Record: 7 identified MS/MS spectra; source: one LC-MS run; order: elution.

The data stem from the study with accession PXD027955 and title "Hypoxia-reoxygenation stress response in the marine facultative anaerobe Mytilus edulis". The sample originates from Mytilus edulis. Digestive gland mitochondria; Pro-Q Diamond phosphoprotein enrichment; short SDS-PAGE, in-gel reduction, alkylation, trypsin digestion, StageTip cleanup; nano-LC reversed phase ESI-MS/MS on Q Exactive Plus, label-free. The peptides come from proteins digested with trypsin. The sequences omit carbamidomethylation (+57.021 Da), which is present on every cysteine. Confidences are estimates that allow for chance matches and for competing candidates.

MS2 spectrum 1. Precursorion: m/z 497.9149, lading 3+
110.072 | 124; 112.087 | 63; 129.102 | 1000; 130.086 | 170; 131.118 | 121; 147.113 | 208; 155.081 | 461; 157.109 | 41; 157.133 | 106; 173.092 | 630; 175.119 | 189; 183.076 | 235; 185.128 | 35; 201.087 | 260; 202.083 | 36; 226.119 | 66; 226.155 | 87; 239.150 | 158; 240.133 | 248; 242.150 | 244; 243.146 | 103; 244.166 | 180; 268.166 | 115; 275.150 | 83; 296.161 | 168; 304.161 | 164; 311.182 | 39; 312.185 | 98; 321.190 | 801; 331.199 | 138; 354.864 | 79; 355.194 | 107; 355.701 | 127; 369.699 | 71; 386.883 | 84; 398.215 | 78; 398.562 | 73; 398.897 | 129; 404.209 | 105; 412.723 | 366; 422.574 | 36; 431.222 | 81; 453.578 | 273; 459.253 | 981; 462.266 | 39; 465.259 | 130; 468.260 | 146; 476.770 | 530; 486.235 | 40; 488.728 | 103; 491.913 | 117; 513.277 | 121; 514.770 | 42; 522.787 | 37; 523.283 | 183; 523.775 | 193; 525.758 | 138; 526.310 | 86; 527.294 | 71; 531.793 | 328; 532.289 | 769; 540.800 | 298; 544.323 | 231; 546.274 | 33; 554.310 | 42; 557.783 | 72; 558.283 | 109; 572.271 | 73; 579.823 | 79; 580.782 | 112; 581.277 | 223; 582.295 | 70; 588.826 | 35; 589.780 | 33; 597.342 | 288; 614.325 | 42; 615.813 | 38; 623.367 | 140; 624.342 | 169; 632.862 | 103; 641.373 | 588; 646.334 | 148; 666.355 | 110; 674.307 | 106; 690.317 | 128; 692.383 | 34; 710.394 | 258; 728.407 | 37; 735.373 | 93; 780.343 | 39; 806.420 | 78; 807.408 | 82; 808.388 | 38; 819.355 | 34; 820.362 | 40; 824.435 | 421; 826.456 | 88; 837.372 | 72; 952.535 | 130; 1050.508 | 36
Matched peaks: R-NH3 immonium 112.087; y1-H2O 129.102; y1-NH3 130.086; y1 147.113; internal PG 155.081; internal AL-CO 157.133; a2 173.092; b2-H2O 183.076; internal AL 185.128; b2 201.087; y2-H2O 226.155; internal LQ 242.150; internal KN 243.146; y2 244.166; b3-H2O 296.161; internal PGR 311.182; y6-H2O++ 312.185; y6++ 321.190; y3 331.199; y7-H3PO4++ 355.701; internal PGRS 398.215; y8-H3PO4++ 412.723; y11+++ 431.222; p-H3PO4+++ 465.259; y9-H3PO4++ 476.770; p-H2O+++ 491.913; y9++ 525.758; y5-H2O 526.310; y5-NH3 527.294; b10-H3PO4++ 532.289; y10-H3PO4++ 540.800; y5 544.323; b10-H2O++ 572.271; y10-H2O++ 580.782; b10++ 581.277; y11-H3PO4++ 597.342; y6-H2O 623.367; y6-NH3 624.342; y12-H3PO4++ 632.862; y6 641.373; y11++ 646.334; b6-H2O 666.355; y7-H3PO4 710.394; y8-H3PO4 824.435; y9-H3PO4 952.535; y9 1050.508
Potential peptides:
- EALQKNS(+79.97)PGRSPK, 99%
Modifications: phosphorylation on S7
Error: -0.9 ppm
Explained intensity: 65%
Backbone bonds with an ion: 7 of 12
Protein: Translocon-associated protein subunit alpha (MEDL_60177, A0A8S3V1R7)
Protein's organism: Mytilus edulis

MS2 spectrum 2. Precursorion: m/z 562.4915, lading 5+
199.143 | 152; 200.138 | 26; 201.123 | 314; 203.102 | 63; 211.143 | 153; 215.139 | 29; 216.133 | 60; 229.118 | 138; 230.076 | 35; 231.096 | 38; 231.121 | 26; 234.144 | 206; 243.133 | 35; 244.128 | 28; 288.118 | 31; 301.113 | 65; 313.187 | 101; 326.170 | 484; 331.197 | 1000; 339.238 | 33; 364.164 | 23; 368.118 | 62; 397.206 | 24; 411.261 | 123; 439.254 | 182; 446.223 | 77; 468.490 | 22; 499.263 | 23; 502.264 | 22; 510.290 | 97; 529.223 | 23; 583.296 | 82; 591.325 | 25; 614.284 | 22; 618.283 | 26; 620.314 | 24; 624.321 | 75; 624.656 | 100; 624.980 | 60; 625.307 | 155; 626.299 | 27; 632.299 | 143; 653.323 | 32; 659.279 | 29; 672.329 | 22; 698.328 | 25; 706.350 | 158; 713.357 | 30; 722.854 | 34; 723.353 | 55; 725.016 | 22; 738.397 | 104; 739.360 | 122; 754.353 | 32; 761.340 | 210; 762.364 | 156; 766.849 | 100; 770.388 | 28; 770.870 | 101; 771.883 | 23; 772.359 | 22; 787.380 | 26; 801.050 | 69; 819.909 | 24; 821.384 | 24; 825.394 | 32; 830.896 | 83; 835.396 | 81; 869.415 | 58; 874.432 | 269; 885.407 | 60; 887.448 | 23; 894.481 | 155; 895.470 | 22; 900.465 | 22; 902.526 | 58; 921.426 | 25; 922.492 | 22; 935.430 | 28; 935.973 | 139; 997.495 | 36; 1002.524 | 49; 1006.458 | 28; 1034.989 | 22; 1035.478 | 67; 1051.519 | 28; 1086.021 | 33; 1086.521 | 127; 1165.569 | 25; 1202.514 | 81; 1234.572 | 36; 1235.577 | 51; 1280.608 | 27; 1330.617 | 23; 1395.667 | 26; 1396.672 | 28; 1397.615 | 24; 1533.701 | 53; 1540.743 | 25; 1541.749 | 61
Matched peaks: b2 199.143; y2-H2O 216.133; y2 234.144; internal AND 301.113; y3-H2O 313.187; internal PID 326.170; y3 331.197; internal PIK 339.238; internal HDD 368.118; internal PIDI 439.254; y4 446.223; internal PIDIA 510.290; y9++ 583.296; internal PIKHD 591.325; y5-H2O 614.284; y15+++ 624.321; y15+++ M+1 624.656; y5 632.299; y11++ 698.328; internal PIKHDD 706.350; y6 761.340; y12++ 766.849; y13++ 830.896; y7 874.432; y14++ 887.448; y15++ 935.973; y8 1002.524; y18++ 1086.021; y18++ M+1 1086.521; y9 1165.569; y10 1280.608; y11 1395.667; y11 M+1 1396.672
Potential peptides:
- VVPIDIANDPIKHDDYKLEWDPSK via the M+1 peak, 95%
Modifications: none
Explained intensity: 55%
Backbone bonds with an ion: 16 of 23
Protein: Phosphatidylinositol transfer protein N-terminal domain-containing protein (MEDL_17288, A0A8S3R4W8)
Protein's organism: Mytilus edulis

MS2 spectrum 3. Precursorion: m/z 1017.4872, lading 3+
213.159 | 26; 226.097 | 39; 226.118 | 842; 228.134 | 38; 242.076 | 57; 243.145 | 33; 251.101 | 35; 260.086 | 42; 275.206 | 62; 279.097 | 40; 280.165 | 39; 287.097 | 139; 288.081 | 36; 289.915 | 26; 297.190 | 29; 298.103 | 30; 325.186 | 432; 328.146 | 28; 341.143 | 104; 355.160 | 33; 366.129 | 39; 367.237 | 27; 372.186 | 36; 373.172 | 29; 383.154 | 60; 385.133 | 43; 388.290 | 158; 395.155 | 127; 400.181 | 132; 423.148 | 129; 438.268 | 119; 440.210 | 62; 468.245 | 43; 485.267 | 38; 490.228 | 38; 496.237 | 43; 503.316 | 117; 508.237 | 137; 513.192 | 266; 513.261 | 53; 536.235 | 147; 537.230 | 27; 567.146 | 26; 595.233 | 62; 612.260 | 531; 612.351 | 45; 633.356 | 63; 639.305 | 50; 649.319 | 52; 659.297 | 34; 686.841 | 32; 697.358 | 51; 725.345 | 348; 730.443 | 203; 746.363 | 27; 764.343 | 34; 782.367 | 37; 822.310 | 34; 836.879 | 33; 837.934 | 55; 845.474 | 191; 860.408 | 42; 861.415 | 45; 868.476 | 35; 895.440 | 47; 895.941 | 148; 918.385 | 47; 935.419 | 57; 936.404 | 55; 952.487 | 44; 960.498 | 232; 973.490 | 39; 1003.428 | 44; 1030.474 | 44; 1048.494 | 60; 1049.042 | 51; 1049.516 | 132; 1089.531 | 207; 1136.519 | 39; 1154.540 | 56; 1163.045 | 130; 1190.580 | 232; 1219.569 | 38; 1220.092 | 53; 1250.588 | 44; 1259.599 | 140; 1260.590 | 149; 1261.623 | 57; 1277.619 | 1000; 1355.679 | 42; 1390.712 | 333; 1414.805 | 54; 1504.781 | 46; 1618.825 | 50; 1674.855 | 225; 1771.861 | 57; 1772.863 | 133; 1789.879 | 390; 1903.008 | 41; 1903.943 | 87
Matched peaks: internal VI 213.159; internal PQ 226.118; internal QV 228.134; internal DY-CO 251.101; a3 260.086; y2 275.206; internal DY 279.097; internal N(+0.98)GN 287.097; b3 288.081; internal PQV 325.186; internal DPQ 341.143; internal SDY 366.129; internal IGSD 373.172; b4 385.133; y3 388.290; internal IN(+0.98)GN 400.181; internal GSDY 423.148; internal PQVI 438.268; internal DPQV 440.210; y4 503.316; b5 513.192; b6-NH3 595.233; b6 612.260; y11++ 639.305; y12-H2O++ 686.841; b7 725.345; y6 730.443; b8-H2O 764.343; b8 782.367; y15++ 837.934; y7 845.474; y16++ 895.440; y16++ M+1 895.941; y8 960.498; y9 1089.531; y21-NH3++ 1154.540; y21++ 1163.045; y10 1190.580; y11-H2O 1259.599; b12 1260.590; y11 1277.619; y12 1390.712; y15 1674.855; y16-H2O 1771.861; y16-H2O M+1 1772.863; y16 1789.879
Potential peptides:
- DGDPQVIGSDYIN(+0.98)GNLISTEDDNLDLKK via the M+1 peak, 90%
Modifications: deamidation on N13
Explained intensity: 75%
Backbone bonds with an ion: 18 of 27
Protein: Tyrosine-protein phosphatase non-receptor type (MEDL_4107, A0A8S3PZ24)
Protein's organism: Mytilus edulis

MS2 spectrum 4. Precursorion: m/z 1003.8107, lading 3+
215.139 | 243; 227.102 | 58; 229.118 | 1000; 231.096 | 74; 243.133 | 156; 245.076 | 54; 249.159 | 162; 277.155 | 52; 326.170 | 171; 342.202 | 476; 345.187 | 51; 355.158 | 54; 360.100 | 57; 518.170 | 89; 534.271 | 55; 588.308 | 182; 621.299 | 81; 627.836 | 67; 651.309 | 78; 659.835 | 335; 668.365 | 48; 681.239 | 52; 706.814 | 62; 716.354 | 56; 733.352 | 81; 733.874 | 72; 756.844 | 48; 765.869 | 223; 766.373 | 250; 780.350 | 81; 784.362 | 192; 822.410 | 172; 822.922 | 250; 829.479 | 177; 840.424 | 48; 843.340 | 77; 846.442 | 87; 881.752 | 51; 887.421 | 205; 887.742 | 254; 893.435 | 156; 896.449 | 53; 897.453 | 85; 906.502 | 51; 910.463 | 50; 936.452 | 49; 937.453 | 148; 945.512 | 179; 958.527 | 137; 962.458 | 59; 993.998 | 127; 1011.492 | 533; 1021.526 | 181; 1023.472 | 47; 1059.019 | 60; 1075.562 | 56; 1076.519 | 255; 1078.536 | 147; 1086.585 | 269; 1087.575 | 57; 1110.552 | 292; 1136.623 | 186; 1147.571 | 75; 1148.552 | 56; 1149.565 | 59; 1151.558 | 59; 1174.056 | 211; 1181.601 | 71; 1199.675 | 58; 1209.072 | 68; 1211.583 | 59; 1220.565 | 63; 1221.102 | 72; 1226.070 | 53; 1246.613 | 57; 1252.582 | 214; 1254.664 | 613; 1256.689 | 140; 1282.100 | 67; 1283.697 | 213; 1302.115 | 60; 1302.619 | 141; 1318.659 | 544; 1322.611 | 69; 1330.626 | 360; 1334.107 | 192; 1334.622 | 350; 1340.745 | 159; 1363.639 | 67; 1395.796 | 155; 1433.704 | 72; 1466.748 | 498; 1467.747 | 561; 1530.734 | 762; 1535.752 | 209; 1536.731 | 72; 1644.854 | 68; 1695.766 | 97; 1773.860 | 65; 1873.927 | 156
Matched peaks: b2 229.118; internal LPD 326.170; b3 342.202; y3-CH4SO 345.187; internal DDE 360.100; y11-CH4SO++ 627.836; y5 651.309; y11++ 659.835; y6-CH4SO 716.354; y13-CH4SO++ 733.874; y13++ 765.869; y13++ M+1 766.373; y6 780.350; y14++ 822.410; y7 893.435; y16++ 937.453; y17++ 993.998; y8 1021.526; y21++ 1209.072; y22++ 1252.582; y11-CH4SO 1254.664; y23-CH4SO++ 1302.115; y23-CH4SO++ M+1 1302.619; y11 1318.659; y23++ 1334.107; y12 1433.704; y13-CH4SO 1466.748; y13-CH4SO M+1 1467.747; y13 1530.734; y16 1873.927
Potential peptides:
- DLLYSADDEITELPDPAEKLEELM(+15.99)SR via the M+1 peak, 99%
Modifications: oxidation on M24
Explained intensity: 47%
Backbone bonds with an ion: 14 of 25
Protein: XRCC6 (MEDL_9373, A0A8S3QCH0)
Protein's organism: Mytilus edulis

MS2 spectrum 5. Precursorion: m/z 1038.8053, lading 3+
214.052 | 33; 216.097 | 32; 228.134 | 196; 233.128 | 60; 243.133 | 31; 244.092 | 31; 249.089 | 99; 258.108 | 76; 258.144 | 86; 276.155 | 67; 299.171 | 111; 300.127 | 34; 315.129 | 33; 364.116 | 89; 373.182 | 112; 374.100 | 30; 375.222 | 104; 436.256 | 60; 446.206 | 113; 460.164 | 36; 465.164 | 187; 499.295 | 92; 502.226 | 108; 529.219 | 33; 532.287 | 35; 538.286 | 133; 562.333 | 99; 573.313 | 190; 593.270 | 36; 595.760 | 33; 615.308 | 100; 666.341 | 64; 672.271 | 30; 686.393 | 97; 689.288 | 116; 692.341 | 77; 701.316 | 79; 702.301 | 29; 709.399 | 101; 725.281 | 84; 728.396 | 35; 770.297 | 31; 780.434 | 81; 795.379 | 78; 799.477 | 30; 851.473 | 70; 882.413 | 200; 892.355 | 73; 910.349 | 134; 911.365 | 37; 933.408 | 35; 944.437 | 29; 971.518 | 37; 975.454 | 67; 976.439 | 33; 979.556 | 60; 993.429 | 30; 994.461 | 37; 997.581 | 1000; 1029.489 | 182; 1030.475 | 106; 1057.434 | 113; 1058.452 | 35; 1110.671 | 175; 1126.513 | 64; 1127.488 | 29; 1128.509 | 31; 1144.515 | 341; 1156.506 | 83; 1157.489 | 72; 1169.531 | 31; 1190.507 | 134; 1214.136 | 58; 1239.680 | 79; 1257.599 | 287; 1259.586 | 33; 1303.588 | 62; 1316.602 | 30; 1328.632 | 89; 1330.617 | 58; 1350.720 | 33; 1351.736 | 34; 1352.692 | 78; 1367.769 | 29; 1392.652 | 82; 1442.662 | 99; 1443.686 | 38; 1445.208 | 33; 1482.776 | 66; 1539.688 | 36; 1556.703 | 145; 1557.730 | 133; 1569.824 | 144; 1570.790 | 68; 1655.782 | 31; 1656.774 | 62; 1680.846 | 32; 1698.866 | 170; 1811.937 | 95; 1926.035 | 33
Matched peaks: b2 249.089; y2-H2O 258.144; y2 276.155; internal NAL 299.171; internal NNA 300.127; b3 364.116; y3 375.222; b4 465.164; y4 538.286; internal PYGQF 593.270; y5 666.341; internal PYGQFV 692.341; b6 725.281; y6 795.379; y7 882.413; b8-H2O 892.355; b8 910.349; b9-CH4SO 993.429; y8 1029.489; b9 1057.434; y9-H2O 1126.513; y9-NH3 1127.488; y9 1144.515; b10 1156.506; y10 1257.599; y23-NH3++ 1316.602; y11 1328.632; y12 1442.662; b14-H2O 1539.688; y13 1556.703; y14 1655.782; y14 M+1 1656.774
Potential peptides:
- TM(+15.99)DTPYGQFVSSQVNNALDFSEQYVEK via the M+1 peak, 85%
- TM(+15.99)DTPYGQFVSSQ(+0.98)VNNALDFSEQYVEK, 10%
Modifications: oxidation on M2
Explained intensity: 37%
Backbone bonds with an ion: 20 of 26
Protein: PLIN2 (MEDL_52588, A0A8S3UGE5)
Protein's organism: Mytilus edulis

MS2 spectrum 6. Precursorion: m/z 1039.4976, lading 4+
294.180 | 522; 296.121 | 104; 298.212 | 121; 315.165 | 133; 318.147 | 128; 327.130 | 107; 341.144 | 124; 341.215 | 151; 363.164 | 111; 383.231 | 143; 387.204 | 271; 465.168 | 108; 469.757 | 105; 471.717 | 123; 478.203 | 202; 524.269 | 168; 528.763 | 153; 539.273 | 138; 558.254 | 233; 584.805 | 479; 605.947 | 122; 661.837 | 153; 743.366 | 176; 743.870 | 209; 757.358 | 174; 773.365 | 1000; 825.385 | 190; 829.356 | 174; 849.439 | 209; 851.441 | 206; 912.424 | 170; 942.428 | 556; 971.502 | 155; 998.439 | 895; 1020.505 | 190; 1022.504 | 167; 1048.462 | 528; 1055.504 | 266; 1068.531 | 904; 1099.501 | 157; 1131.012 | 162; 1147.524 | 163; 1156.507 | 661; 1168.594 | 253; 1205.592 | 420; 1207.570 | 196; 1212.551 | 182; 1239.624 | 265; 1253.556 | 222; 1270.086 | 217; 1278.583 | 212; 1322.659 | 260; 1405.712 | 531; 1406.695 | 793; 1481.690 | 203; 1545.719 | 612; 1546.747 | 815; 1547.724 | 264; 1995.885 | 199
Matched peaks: y2 294.180; internal LLA 298.212; internal VQS 315.165; internal DPQ 341.144; internal NLL 341.215; b3 387.204; internal PQDH 478.203; y4 524.269; b7 757.358; y13++ 773.365; y15++ 912.424; b9 942.428; y17++ 998.439; b10 1055.504; y9 1068.531; b11 1168.594; y10 1205.592; b12 1239.624; b13-H2O 1322.659; y13 1545.719; y17 1995.885
Potential peptides:
- LLCSPADANLLATYIVQSEVGDYDPQDHPQGYVTEFK via the M+1 peak, 85%
Modifications: only the fixed ones
Explained intensity: 45%
Backbone bonds with an ion: 13 of 36
Protein: FERM domain-containing protein 5,FERM domain-containing protein 3 (MEDL_68845, A0A8S3VIJ2)
Protein's organism: Mytilus edulis

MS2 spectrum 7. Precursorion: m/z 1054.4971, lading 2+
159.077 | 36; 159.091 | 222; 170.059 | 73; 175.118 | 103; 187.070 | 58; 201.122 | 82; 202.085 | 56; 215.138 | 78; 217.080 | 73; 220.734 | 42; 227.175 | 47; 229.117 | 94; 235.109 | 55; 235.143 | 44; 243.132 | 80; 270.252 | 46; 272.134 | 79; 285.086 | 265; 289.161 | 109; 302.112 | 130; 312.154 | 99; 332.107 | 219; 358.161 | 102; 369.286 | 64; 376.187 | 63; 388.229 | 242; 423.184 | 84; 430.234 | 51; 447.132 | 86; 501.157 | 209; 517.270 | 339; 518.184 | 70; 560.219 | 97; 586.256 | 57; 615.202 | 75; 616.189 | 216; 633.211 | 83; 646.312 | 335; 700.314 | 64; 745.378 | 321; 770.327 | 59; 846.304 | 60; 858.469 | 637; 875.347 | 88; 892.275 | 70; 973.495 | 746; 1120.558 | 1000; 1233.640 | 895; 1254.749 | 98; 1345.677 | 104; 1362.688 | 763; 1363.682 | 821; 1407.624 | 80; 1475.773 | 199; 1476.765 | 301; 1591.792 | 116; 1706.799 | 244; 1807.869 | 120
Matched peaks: W immonium 159.091; y1 175.118; internal DL-CO 201.122; internal LE-CO 215.138; internal DT 217.080; internal DL 229.117; internal LE 243.132; y2-NH3 272.134; y2 289.161; b2 302.112; internal DTD 332.107; internal DLE 358.161; internal LFD 376.187; y3 388.229; internal DTDD 447.132; y4 517.270; b4 518.184; b5-H2O 615.202; b5 633.211; y5 646.312; y6 745.378; y7 858.469; b7 875.347; y8 973.495; y9 1120.558; y10 1233.640; y11 1362.688; y11 M+1 1363.682; y12 1475.773; y12 M+1 1476.765
Potential peptides:
- WDTDDLELFDLVEEVNR, 99%
Modifications: none
Error: +2.4 ppm
Explained intensity: 76%
Backbone bonds with an ion: 14 of 16
Protein: DNAJC1 (MEDL_8328, A0A8S3Q895)
Protein's organism: Mytilus edulis
Peptide ends: one end was not made by the enzyme